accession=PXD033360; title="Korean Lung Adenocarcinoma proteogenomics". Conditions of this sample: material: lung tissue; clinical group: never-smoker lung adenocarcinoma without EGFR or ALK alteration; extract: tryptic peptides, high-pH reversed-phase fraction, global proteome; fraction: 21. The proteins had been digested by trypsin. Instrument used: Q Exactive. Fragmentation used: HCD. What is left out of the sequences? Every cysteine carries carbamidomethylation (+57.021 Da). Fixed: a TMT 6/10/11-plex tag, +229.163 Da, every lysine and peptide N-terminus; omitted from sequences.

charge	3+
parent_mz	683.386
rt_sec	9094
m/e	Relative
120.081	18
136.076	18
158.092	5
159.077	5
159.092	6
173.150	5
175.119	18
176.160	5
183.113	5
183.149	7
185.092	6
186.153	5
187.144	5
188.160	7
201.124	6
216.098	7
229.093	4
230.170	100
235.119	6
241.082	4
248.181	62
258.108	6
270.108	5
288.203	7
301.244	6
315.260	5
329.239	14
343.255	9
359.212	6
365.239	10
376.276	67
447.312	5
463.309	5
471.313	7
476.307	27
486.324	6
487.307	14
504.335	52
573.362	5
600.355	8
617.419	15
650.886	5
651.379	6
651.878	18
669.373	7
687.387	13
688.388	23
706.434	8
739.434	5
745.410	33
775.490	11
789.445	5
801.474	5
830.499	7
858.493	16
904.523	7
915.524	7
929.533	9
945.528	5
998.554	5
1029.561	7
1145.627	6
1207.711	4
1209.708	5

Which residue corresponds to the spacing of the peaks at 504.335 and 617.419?
Gap of 113.084 observed, consistent with residue mass 113.084 for leucine or isoleucine (L/I).

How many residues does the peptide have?
A total of 15 residues.

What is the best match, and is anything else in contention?
VFPN[Deamidated]GLASQEGTIQK
Certainty: near certain

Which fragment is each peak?
120.081 Imm-F, 159.077 internal AS, 216.098 internal SQ, 230.170 intact tag, 258.108 internal QE, 270.108 internal PN[Deamidated]G, 301.244 a1, 329.239 b1, 376.276 y1, 476.307 b2, 486.324 y2-H2O, 487.307 y2-NH3, 504.335 y2, 573.362 b3, 617.419 y3, 688.388 b4, 745.410 b5, 775.490 y5, 830.499 a6, 858.493 b6, 904.523 y6, 929.533 b7, 998.554 b8-H2O

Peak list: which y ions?
y1, y2, y3, y5 and y6.

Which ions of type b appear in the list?
b1, b2, b3, b4, b5, b6 and b7.